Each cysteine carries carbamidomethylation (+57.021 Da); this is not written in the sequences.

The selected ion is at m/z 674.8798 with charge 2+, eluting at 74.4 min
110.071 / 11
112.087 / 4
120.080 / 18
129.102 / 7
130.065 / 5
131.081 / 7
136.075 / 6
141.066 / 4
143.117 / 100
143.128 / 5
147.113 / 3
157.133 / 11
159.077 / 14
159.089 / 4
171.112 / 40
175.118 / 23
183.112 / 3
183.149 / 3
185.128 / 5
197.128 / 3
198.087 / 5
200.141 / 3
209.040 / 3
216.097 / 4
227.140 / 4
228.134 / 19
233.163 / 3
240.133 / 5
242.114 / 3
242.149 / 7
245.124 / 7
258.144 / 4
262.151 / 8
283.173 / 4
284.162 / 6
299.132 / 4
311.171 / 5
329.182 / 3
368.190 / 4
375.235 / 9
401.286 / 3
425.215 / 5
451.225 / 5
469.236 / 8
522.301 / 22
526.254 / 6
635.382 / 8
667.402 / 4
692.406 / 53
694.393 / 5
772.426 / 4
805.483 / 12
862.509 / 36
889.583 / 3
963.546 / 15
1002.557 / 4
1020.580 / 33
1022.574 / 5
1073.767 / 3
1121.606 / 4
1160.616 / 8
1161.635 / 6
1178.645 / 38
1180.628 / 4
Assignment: AVGTGTGLGLFLSR
Posterior probability: 99%
Modified residues: none
Elemental formula: C60H101N17O18
Precursor mass error: -4.4 ppm
Explained intensity: 77%
Bond coverage: 12 of 13
Source protein: histidine kinase (NITMOv2_1163, A0A0K2G9Q6)
Species: Nitrospira moscoviensis
Identified fragments:
* 175.12 = y1 +R
* 262.15 = y2 +S
* 375.24 = y3 +L
* 522.30 = y4 +F
* 635.38 = y5 +L
* 692.41 = y6 +G
* 805.48 = y7 +L
* 862.51 = y8 +G
* 963.55 = y9 +T
* 1020.58 = y10 +G
* 1178.65 = y12 +GT
* 171.11 = b2 +AV
* 228.13 = b3 +G
* 329.18 = b4 +T
* 245.12 = y2-NH3
* 1002.56 = y10-H2O
* 1161.64 = y12-NH3
* 311.17 = b4-H2O
* 368.19 = b5-H2O
* 469.24 = b6-H2O
* 526.25 = b7-H2O
* 143.12 = a2
* 200.14 = a3
* 131.08 = int. GT-CO
* 141.07 = int. GT-H2O
* 159.08 = int. GT
* 198.09 = int. GTG-H2O
* 216.10 = int. GTG
* 240.13 = int. VGT-H2O
* 258.14 = int. VGT
* 112.09 = immonium R-NH3
* 120.08 = immonium F

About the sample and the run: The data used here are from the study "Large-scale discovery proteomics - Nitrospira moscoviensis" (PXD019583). Origin (species): Nitrospira moscoviensis. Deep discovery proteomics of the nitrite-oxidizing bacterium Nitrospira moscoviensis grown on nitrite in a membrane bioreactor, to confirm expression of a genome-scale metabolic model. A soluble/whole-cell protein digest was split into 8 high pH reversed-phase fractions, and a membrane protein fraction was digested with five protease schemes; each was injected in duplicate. The sample: run type: fraction series; strain: M-1; genome: NZ_CP011801.1; material: cells; medium: NOB mineral salts medium with nitrite; setting: membrane bioreactor, steady state; extract: soluble protein fraction, high pH reversed-phase fractionated; fraction: high pH fraction 8. Digest: trypsin. The instrument used was Q Exactive.